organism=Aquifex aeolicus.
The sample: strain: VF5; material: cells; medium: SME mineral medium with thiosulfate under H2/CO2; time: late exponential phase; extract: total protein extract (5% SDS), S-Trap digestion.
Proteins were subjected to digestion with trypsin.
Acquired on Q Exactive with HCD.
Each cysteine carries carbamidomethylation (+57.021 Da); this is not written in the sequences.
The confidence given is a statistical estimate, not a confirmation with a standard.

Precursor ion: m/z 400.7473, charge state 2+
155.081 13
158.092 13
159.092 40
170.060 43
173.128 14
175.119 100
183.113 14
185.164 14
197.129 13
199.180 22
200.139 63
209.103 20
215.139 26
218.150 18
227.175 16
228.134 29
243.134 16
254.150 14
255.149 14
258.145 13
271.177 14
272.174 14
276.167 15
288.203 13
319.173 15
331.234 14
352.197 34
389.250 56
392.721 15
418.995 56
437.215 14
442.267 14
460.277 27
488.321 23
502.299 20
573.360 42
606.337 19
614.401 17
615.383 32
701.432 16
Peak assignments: y2 (218.150), y3 (331.234), y4 (460.277), y5 (573.360), b2 (228.134), y4-18 (442.267), a2 (200.139)
Putative peptide: NLIEIAK 50%; or VQIELAK 25%
Neutral mass: 799.480 Da